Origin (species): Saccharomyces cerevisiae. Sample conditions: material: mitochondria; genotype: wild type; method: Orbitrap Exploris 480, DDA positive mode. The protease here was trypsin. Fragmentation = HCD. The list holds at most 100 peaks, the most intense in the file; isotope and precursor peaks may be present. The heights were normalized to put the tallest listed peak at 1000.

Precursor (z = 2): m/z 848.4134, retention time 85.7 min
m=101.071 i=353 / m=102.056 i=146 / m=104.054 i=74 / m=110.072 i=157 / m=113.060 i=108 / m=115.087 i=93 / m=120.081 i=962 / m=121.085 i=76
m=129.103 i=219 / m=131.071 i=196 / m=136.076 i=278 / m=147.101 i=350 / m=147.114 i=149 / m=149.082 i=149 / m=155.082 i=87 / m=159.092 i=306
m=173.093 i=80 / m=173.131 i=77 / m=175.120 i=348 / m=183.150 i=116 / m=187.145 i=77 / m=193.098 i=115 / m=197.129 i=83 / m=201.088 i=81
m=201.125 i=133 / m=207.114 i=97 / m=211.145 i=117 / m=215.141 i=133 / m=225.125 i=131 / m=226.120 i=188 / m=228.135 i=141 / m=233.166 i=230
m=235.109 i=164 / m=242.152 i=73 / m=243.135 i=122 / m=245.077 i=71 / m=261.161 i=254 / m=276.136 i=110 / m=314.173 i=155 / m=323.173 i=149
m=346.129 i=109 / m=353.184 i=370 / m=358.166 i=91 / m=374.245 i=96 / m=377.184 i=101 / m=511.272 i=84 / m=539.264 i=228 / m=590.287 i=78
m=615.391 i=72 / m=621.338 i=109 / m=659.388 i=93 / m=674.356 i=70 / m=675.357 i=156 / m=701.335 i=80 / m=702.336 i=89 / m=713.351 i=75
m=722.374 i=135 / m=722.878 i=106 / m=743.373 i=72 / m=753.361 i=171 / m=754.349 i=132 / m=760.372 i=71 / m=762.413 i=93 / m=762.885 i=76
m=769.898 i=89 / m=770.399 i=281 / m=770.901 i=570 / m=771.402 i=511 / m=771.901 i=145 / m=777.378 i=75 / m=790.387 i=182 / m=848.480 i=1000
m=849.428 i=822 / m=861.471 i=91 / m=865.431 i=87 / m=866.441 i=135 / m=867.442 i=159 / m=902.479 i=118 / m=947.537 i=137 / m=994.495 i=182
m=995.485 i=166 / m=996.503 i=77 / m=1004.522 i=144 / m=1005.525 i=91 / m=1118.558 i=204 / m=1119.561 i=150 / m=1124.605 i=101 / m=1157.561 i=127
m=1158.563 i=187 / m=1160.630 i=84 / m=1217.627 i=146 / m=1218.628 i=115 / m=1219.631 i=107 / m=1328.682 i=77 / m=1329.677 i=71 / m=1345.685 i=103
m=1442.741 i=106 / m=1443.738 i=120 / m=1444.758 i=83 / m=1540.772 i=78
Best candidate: [Gln->pyro-Glu]-QIQWYQLYVNSDR (99%)
Modifications: cyclisation to pyroglutamate on the N-terminus
Theoretical neutral mass: 1694.8053 Da
Precursor error: +4.1 ppm
Bond coverage: 9 of 12
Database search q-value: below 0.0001
Protein match: L-lactate dehydrogenase (cytochrome) (CYB2, P00175)
Protein positions: 327-339
Organism: Saccharomyces cerevisiae
Observed mass: 1694.812 Da
Order not fixed by the main ion series: Q1-I2, V9-N10, S11-D12
Ions assigned: y1 at 175.120; y3 at 377.184; y5 at 590.287; y6 at 753.361; y7 at 866.441; y8 at 994.495; y9 at 1157.561; b2 at 225.125; b3 at 353.184; b4 at 539.264; b5 at 702.336; b2-H2O at 207.114; a2 at 197.129; a4 at 511.272; imm Q at 101.071; imm Y at 136.076; imm W at 159.092